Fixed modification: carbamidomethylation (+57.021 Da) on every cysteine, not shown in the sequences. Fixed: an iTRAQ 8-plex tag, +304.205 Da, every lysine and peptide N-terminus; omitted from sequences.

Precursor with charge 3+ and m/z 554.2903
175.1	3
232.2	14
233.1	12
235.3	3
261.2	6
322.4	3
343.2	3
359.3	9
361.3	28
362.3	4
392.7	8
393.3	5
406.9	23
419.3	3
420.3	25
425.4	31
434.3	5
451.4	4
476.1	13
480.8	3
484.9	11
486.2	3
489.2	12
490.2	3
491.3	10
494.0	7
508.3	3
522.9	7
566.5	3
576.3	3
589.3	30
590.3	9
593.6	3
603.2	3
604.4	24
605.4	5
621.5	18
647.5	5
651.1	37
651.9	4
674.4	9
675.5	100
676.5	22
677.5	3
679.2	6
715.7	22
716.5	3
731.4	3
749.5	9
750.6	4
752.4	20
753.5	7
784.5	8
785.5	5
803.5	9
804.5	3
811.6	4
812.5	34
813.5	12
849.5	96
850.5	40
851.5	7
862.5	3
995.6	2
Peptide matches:
#1 DALAHPYLDEGR (99%)
Mods: only the fixed ones
Explained intensity: 80%
Neutral mass: 1659.849 Da
Residues whose order the peaks leave open: none
Labelled peaks: b4 = 675.5, y7 = 849.5, y7 isotope = 850.5, b9++ = 651.1, b5 = 812.5, y7++ = 425.4, y5 = 589.3, y3 = 361.3, b1 = 420.3, b3 = 604.4, b5++ = 406.9, b4 isotope = 676.5, b10++ = 715.7, y6 = 752.4, y11++ = 621.5, y2 = 232.2, y4 = 476.1, b5 isotope = 813.5, y8-H2O++ = 484.9, b2 = 491.3, y5 isotope = 590.3, a5 = 784.5, y6 isotope = 753.5, y8++ = 494.0, b3 isotope = 605.4, y3 isotope = 362.3, a3 = 576.3, b8++ = 593.6, y1 = 175.1, y3-H2O = 343.2

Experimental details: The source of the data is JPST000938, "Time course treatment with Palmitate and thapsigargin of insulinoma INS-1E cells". The biological source of the sample is Rattus rattus. The sample: material: INS-1E insulinoma cells; strain: INS-1E. Protease for the digest: trypsin. Fragmentation by CID; spectra measured on LTQ Orbitrap Velos. Fragment tolerance: 0.5 m/z.